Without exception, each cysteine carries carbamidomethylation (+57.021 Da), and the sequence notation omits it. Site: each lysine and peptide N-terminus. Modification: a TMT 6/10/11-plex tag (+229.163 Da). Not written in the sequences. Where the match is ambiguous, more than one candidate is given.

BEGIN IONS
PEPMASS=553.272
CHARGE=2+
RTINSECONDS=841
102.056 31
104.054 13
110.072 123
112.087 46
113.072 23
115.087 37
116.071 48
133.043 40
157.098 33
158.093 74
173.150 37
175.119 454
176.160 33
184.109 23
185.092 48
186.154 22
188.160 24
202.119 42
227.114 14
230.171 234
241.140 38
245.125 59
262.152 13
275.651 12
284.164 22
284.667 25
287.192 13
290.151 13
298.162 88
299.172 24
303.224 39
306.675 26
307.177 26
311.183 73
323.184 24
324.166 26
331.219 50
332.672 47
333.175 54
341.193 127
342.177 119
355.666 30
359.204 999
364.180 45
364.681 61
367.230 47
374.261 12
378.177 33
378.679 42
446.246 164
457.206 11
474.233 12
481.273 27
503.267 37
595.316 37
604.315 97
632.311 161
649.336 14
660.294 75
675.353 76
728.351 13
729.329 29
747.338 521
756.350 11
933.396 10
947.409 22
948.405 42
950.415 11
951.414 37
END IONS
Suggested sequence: TDGEDPSR
Conf.: secure
Modifications: only the fixed ones
Elemental formula: C41[13C]4H73N12[15N]O19
Calculated monoisotopic mass: 1104.5250 Da
Cleavages seen: 7 of 7
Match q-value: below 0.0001
Protein: 5-aminolevulinate synthase, non-specific, mitochondrial (Alas1, Q8VC19)
Peak labels:
mz,ion
102.06,imm E
112.09,imm R-NH3
157.10,int(PS-CO)
158.09,y1-NH3
175.12,y1
185.09,int(PS)
230.17,tag ion
245.13,y2-NH3
262.15,y2
303.22,a1
331.22,b1
341.19,y3-H2O
342.18,y3-NH3
359.20,y3
446.25,b2
457.21,y4-NH3
474.23,y4
503.27,b3
604.32,a4
632.31,b4
660.29,y6
729.33,b5-H2O
747.34,b5

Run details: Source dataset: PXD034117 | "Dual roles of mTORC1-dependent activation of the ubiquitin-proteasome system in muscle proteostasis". Sample origin: Mus musculus. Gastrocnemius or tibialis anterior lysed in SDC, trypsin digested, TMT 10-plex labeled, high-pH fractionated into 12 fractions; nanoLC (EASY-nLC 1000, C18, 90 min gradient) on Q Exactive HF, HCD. Sample conditions: material: skeletal muscle. Enzyme used for proteolysis: trypsin. What were the spectra measured on? Q Exactive HF.